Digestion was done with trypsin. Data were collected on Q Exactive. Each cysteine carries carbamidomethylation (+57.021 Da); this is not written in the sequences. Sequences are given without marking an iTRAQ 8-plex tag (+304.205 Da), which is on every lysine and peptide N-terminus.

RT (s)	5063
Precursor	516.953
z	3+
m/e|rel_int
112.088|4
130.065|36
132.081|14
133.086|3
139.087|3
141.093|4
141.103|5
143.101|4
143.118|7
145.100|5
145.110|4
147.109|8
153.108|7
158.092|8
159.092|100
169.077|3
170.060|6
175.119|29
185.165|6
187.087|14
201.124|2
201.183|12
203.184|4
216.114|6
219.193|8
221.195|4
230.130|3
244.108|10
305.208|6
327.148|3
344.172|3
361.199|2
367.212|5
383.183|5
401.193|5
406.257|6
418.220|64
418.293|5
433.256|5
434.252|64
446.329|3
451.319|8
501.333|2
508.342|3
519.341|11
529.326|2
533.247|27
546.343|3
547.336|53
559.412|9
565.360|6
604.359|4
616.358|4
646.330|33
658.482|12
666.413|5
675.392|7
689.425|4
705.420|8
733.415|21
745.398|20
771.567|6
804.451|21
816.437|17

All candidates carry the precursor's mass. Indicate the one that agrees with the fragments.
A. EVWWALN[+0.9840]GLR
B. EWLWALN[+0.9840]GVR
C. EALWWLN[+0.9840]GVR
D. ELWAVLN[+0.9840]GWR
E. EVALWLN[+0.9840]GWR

Pick D, ELWAVLN[+0.9840]GWR.

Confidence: 99%
Peak labels: 112.09 is immonium R-NH3; 158.09 is y1-NH3; 159.09 is immonium W; 175.12 is y1; 216.11 is GW-CO internal; 244.11 is GW internal; 344.17 is y2-NH3; 361.20 is y2; 401.19 is y3-NH3; 406.26 is a1; 418.22 is y3; 434.25 is b1; 519.34 is a2; 529.33 is b2-H2O; 533.25 is y4; 547.34 is b2; 646.33 is y5; 705.42 is a3; 733.42 is b3; 745.40 is y6; 804.45 is b4; 816.44 is y7